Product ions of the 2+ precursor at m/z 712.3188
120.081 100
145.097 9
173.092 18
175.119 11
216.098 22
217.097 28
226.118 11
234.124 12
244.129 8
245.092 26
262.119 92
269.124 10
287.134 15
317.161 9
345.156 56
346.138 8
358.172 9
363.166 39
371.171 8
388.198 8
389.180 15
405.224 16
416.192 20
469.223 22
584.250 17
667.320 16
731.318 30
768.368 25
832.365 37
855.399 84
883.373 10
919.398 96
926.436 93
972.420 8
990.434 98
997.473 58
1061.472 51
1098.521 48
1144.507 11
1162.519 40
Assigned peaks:
- y1 +R, 175.119
- y3 +M[Oxidation]F, 469.223
- y4 +D, 584.250
- y5 +F, 731.318
- y6 +T, 832.365
- y7 +S, 919.398
- y8 +A, 990.434
- y9 +A, 1061.472
- y10 +T, 1162.519
- b2 +FN, 262.119
- b3 +T, 363.166
- y3-CH4SO, 405.224
- y5-CH4SO, 667.320
- y6-CH4SO, 768.368
- y7-CH4SO, 855.399
- y8-CH4SO, 926.436
- y8-H2O, 972.420
- y9-CH4SO, 997.473
- y10-CH4SO, 1098.521
- y10-H2O, 1144.507
- b2-NH3, 245.092
- b3-H2O, 345.156
- b3-NH3, 346.138
- b4-H2O, 416.192
- a2, 234.124
- internal TA-CO, 145.097
- internal TA, 173.092
- internal NT, 216.098
- internal TAA-H2O, 226.118
- internal TAA, 244.129
- internal NTA-H2O, 269.124
- internal NTA, 287.134
- internal NTAA, 358.172
- Imm-F, 120.081
Best hit: FNTAASTFDM[Oxidation]FR (high, 99%)
Modifications: oxidation on M10
Chemical formula: C63H90N16O20S
Theoretical neutral mass: 1422.6238 Da
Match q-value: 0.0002
Order not fixed by the main ion series: F1-N2, M10-F11

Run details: Sample from Nitrososphaera viennensis EN76. Cleaved with trypsin. The experiment used Q Exactive HF as its mass spectrometer. Peaks come from MaxQuant's processed lists, in which most multiply charged fragments are given as 1+.